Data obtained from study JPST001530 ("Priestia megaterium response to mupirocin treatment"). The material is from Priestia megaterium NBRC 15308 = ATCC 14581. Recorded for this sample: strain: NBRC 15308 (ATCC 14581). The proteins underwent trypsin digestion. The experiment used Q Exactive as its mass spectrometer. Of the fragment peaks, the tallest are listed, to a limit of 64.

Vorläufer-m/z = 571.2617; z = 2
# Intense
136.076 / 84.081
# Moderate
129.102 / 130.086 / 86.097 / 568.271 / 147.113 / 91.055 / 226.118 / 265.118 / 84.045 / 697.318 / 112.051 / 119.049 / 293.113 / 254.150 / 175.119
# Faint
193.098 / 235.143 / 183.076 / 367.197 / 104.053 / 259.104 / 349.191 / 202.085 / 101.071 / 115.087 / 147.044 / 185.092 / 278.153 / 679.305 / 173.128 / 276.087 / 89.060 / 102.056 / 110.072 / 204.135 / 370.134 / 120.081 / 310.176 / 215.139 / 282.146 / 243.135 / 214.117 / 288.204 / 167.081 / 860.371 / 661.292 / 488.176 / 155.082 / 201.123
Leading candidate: (pyro)-QAVYESNGYK
Match confidence: confident
Elemental formula: C51H72N12O18; Monoisotopic mass: 1140.5088 Da; Error: +0.1 ppm; Matched intensity: 70%; Bond coverage: 7 of 9; From protein: PfkB carbohydrate kinase family protein (BG04_3460, A0A0B6AK37); Protein positions: 238-247; Organism: Priestia megaterium; Stretches of unproven order: Q1-A2, S6-N7
Peak assignments: 147.113 y1, 310.176 y2, 367.197 y3, 568.271 y5, 697.318 y6, 860.371 y7, 183.076 b2, 282.146 b3, 129.102 y1-18, 130.086 y1-17, 679.305 y6-18, 265.118 b3-17, 84.045 a1, 155.082 a2, 254.150 a3, 259.104 SNG internal, 293.113 YE internal, 84.081 imm(K-17), 101.071 imm(Q), 102.056 imm(E), 136.076 imm(Y)